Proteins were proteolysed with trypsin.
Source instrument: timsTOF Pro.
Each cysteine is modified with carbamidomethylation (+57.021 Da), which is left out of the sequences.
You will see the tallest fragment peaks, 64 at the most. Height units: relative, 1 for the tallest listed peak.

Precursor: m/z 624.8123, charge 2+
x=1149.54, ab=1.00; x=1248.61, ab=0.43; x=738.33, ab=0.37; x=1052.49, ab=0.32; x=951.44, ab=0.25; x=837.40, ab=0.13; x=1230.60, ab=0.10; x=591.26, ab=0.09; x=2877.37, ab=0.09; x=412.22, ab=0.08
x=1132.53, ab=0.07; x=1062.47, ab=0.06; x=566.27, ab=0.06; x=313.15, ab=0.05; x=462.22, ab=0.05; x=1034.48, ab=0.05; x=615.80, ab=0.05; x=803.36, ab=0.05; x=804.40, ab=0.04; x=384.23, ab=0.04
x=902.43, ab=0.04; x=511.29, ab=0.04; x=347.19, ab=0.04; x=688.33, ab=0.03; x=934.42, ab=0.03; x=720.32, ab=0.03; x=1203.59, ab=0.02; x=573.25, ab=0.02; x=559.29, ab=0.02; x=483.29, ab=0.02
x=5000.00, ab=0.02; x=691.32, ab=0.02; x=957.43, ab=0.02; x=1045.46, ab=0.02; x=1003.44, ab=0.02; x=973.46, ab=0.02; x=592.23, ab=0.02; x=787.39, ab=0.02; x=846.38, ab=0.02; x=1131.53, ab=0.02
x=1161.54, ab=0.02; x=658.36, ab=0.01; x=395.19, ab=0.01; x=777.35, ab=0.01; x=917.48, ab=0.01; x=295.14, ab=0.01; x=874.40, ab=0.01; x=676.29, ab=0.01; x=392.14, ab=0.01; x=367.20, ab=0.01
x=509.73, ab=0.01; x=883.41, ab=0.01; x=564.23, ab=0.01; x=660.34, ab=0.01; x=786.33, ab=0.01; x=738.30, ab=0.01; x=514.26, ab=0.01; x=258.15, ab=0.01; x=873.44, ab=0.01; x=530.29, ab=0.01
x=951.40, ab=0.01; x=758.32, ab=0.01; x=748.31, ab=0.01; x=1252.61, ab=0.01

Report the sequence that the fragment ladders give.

For precursor m/z 624.8123 and charge 2+: neutral mass 1247.610 Da.

y series from the C-terminal end, starting value H2O + H+ (19.018):
y 347.19: +328.17 = a gap, left open
y 462.22: +115.03 = D
y 591.26: +129.04 = E
y 738.33: +147.07 = F
y 837.40: +99.07 = V
y 951.44: +114.04 = N
y 1052.49: +101.05 = T
y 1149.54: +97.05 = P
Final y -> MH+: 99.08 = V

b series, read from the N-terminus, starting from a proton (1.007):
b 412.22: +411.21 = a gap, left open
b 511.29: +99.07 = V
b 658.36: +147.07 = F
b 787.39: +129.03 = E
b 902.43: +115.04 = D
b 973.46: +71.03 = A
Gap between the last b ion and the whole peptide (MH+, less water): 257.15 = maybe E + K, or R + T; order not shown

Partial sequence: VPTNVFEDA<gap 257.15>.

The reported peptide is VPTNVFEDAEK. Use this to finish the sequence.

257.15 = EK (calculated 257.138)
Its calculated mass is 1247.603 Da, and the precursor gives 1247.610.

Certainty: 99%
Explained peaks:
* 347.19 = y3+
* 462.22 = y4+
* 591.26 = y5+
* 738.33 = y6+
* 837.40 = y7+
* 951.44 = y8+
* 1052.49 = y9+
* 1149.54 = y10+
* 412.22 = b4+
* 511.29 = b5+
* 658.36 = b6+
* 787.39 = b7+
* 902.43 = b8+
* 973.46 = b9+
* 258.15 = y2-H2O+
* 573.25 = y5-H2O+
* 720.32 = y6-H2O+
* 934.42 = y8-NH3+
* 1034.48 = y9-H2O+
* 1131.53 = y10-H2O+
* 1132.53 = y10-NH3+
* 566.27 = y10-H2O++
* 395.19 = b4-NH3+
* 384.23 = a4+
* 483.29 = a5+
* 615.80 = p-H2O++
* 1248.61 = p+
* 313.15 = int. PTN
* 392.14 = int. FED
* 559.29 = int. PTNVF
* 688.33 = int. PTNVFE